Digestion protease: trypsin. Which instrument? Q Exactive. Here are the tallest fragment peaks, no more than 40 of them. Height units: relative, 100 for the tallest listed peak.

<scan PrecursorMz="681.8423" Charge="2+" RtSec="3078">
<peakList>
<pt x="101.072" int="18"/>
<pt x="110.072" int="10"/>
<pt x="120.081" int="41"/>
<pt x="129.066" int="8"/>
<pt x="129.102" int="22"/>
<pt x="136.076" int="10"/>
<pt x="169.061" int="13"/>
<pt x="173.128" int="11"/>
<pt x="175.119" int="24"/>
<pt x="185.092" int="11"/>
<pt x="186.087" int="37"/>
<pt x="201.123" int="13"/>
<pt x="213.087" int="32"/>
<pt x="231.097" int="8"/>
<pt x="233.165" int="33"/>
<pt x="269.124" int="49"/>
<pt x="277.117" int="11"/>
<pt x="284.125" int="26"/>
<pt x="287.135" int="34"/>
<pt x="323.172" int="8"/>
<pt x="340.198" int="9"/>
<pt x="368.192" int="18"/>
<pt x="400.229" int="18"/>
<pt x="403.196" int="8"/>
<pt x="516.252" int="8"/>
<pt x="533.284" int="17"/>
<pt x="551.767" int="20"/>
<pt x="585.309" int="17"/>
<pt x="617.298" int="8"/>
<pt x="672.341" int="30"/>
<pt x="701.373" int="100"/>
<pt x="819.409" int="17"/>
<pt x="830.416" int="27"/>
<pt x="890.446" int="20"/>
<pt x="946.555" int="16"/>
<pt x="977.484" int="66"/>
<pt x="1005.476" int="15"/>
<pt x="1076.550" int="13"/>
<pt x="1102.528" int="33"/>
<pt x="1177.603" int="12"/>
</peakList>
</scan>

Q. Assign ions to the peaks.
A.
101.072	immonium Q
120.081	immonium F
169.061	b(2)-NH3
173.128	int TV-CO
175.119	y(1)
186.087	b(2)
201.123	int TV
269.124	b(3)-H2O
277.117	int FE
287.135	b(3)
323.172	int PAPG
368.192	b(4)-H2O
533.284	y(5)
701.373	y(7)
977.484	y(9)
1076.550	y(10)
1177.603	y(11)

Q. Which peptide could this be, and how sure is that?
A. GQTVFEPAPGGFR - firm, 99%